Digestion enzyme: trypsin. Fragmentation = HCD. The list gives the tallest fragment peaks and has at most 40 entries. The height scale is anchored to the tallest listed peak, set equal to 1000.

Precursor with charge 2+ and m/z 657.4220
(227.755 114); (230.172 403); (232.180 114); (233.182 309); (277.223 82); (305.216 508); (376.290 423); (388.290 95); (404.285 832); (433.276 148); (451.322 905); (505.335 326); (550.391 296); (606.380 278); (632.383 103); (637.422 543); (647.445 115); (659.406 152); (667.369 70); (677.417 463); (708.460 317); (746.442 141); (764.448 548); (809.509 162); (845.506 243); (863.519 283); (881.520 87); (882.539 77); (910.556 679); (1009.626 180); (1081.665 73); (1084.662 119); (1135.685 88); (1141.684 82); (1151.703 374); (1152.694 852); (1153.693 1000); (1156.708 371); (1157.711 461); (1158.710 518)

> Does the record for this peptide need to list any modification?
Affirmative: a TMTpro tag on the N-terminus and a TMTpro tag on K7.

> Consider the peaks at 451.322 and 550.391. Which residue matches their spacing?
The spacing comes out at 99.069. That corresponds to valine (V), residue mass 99.068.

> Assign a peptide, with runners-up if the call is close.
(tmtpro)-VTTASVK(tmtpro)
Conf.: 90%

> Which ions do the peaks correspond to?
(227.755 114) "?"; (230.172 403) "?"; (232.180 114) "?"; (233.182 309) "?"; (277.223 82) "?"; (305.216 508) "intact tag"; (376.290 423) "a1"; (388.290 95) "?"; (404.285 832) "b1"; (433.276 148) "?"; (451.322 905) "y1"; (505.335 326) "b2"; (550.391 296) "y2"; (606.380 278) "b3"; (632.383 103) "?"; (637.422 543) "y3"; (647.445 115) "?"; (659.406 152) "b4-H2O"; (667.369 70) "?"; (677.417 463) "b4"; (708.460 317) "y4"; (746.442 141) "b5-H2O"; (764.448 548) "b5"; (809.509 162) "y5"; (845.506 243) "b6-H2O"; (863.519 283) "b6"; (881.520 87) "?"; (882.539 77) "?"; (910.556 679) "y6"; (1009.626 180) "?"; (1081.665 73) "?"; (1084.662 119) "?"; (1135.685 88) "?"; (1141.684 82) "?"; (1151.703 374) "?"; (1152.694 852) "?"; (1153.693 1000) "?"; (1156.708 371) "?"; (1157.711 461) "?"; (1158.710 518) "?"

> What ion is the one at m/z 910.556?
Ion: y6. m/z: 910.556. Corresponds to the last 6 residues (TTASVK), charge 1+.

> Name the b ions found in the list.
b1, b2, b3, b4, b5 and b6.